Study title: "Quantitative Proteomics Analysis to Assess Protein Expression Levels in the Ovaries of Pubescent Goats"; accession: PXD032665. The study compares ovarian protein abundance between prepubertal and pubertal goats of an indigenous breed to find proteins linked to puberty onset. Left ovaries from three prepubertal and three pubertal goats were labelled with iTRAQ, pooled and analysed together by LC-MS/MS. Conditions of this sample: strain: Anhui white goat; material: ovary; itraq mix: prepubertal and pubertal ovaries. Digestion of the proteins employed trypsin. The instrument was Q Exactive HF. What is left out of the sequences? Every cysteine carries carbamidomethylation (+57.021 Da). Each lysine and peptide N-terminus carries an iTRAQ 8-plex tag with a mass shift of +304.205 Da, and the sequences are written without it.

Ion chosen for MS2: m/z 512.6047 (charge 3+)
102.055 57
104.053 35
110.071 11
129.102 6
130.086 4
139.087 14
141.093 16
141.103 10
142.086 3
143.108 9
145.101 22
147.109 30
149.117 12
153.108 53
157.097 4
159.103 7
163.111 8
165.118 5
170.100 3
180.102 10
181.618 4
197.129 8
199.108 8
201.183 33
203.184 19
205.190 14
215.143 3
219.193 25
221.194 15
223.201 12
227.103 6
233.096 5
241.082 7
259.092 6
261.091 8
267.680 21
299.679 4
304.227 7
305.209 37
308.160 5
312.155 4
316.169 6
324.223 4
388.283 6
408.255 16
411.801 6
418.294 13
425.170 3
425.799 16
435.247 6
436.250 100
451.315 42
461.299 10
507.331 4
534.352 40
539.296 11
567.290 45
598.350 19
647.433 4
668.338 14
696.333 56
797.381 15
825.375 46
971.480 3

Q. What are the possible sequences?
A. MMEEIM[Oxidation]K (high, 98%)

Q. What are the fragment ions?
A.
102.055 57 immonium E
104.053 35 immonium M
110.071 11 none
129.102 6 none
130.086 4 none
139.087 14 none
141.093 16 none
141.103 10 none
142.086 3 none
143.108 9 none
145.101 22 none
147.109 30 none
149.117 12 none
153.108 53 none
157.097 4 none
159.103 7 none
163.111 8 none
165.118 5 none
170.100 3 none
180.102 10 none
181.618 4 none
197.129 8 none
199.108 8 none
201.183 33 none
203.184 19 none
205.190 14 none
215.143 3 none
219.193 25 none
221.194 15 none
223.201 12 none
227.103 6 none
233.096 5 none
241.082 7 none
259.092 6 none
261.091 8 none
267.680 21 y2-CH4SO++
299.679 4 y2++
304.227 7 none
305.209 37 intact tag
308.160 5 none
312.155 4 none
316.169 6 none
324.223 4 none
388.283 6 none
408.255 16 a1
411.801 6 none
418.294 13 none
425.170 3 none
425.799 16 none
435.247 6 none
436.250 100 b1
451.315 42 y1
461.299 10 none
507.331 4 none
534.352 40 y2-CH4SO
539.296 11 a2
567.290 45 b2
598.350 19 y2
647.433 4 y3-CH4SO
668.338 14 a3
696.333 56 b3
797.381 15 a4
825.375 46 b4
971.480 3 none

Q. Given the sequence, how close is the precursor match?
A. The expected m/z is 512.6079, making the error -6.2 ppm.